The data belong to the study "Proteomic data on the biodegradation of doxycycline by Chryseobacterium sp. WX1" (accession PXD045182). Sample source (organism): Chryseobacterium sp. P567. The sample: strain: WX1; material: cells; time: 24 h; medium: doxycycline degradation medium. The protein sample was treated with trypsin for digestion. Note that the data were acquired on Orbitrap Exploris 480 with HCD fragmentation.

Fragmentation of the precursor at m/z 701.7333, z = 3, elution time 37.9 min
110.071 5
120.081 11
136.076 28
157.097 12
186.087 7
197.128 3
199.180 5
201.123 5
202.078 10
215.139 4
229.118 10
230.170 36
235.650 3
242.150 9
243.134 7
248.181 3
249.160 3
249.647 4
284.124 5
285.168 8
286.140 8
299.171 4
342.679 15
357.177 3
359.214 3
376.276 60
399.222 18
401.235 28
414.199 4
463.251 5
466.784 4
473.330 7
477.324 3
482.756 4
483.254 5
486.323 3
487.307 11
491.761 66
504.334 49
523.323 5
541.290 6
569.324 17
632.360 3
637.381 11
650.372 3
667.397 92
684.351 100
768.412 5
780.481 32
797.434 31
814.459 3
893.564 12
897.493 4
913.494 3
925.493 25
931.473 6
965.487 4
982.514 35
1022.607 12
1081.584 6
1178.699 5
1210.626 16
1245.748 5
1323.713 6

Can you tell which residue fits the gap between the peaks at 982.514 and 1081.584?
The gap equals 99.070 and corresponds to valine (V), which has a residue mass of 99.068.

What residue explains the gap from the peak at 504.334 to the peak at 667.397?
Measured gap 163.063 versus residue mass 163.063: a match to tyrosine (Y).

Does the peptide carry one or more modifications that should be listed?
Yes, it is modified: a TMT 6/10/11-plex tag on the N-terminus and a TMT 6/10/11-plex tag on K15.

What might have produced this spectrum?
{"[+229.1629]-GNPADLQGVELIYQK[+229.1629]": "99%"}

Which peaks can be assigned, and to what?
[(376.28, "y1"), (504.33, "y2"), (667.40, "y3"), (780.48, "y4"), (893.56, "y5"), (1022.61, "y6"), (1178.70, "y8"), (401.24, "b2"), (569.32, "b4"), (684.35, "b5"), (797.43, "b6"), (925.49, "b7"), (982.51, "b8"), (1081.58, "b9"), (1210.63, "b10"), (1323.71, "b11"), (486.32, "y2-H2O"), (487.31, "y2-NH3"), (650.37, "y3-NH3"), (965.49, "b8-NH3"), (897.49, "a7"), (157.10, "int(GV)"), (186.09, "int(QG)"), (201.12, "int(DL-CO)"), (215.14, "int(EL-CO)"), (229.12, "int(DL)"), (242.15, "int(LQ)"), (243.13, "int(EL)"), (284.12, "int(PAD)"), (286.14, "int(GVE)"), (299.17, "int(LQG)"), (357.18, "int(DLQ)"), (399.22, "int(GVEL)"), (414.20, "int(DLQG)"), (136.08, "Y immonium"), (230.17, "tag ion")]

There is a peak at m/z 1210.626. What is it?
The ion at m/z 1210.626 is b10, corresponding to the first 10 residues (GNPADLQGVE), charge 1+.

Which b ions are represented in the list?
b2, b4, b5, b6, b7, b8, b9, b10 and b11.

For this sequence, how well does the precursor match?
Taking 701.7332 as the calculated m/z, the error equals +0.2 ppm.

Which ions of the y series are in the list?
y1, y2, y3, y4, y5, y6 and y8.